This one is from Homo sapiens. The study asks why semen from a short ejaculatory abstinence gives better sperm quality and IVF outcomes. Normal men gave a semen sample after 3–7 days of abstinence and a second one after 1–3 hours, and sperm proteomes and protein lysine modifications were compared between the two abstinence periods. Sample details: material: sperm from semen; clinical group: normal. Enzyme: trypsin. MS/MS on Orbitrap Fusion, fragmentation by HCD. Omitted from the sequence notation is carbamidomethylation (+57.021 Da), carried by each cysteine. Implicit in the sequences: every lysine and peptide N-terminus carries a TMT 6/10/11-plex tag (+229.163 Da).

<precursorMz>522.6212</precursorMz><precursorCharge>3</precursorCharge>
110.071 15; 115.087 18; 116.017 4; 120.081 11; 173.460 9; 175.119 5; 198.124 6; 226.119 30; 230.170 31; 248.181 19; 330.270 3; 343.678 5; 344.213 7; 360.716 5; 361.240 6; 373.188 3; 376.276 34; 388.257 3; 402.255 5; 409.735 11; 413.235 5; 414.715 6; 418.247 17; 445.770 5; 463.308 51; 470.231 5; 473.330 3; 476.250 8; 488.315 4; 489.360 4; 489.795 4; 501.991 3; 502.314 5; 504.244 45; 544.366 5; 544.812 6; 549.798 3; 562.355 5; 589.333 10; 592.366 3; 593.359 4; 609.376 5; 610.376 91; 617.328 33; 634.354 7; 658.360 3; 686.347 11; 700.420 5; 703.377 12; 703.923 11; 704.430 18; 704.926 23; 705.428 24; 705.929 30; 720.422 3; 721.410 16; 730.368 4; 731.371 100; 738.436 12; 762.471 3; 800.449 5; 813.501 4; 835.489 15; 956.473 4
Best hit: NCLNPQFSK
Reliability: 99%
Calculated mass: 1564.8437 Da
Bonds covered: 8 of 8
Taxon: Homo sapiens
Order taken from the database: none
Ions assigned: y(1) (376.276), y(2) (463.308), y(3) (610.376), y(4) (738.436), y(5) (835.489), y(5)(2+) (418.247), b(1) (344.213), b(2) (504.244), b(3) (617.328), b(4) (731.371), b(6) (956.473), y(3)-H2O (592.366), y(4)-H2O (720.422), y(4)-NH3 (721.410), y(4)-H2O(2+) (360.716), y(5)-NH3(2+) (409.735), a(2) (476.250), a(3) (589.333), a(4) (703.377), internal PQ-CO (198.124), internal PQ (226.119), internal PQF (373.188), imm(F) (120.081), whole tag (230.170)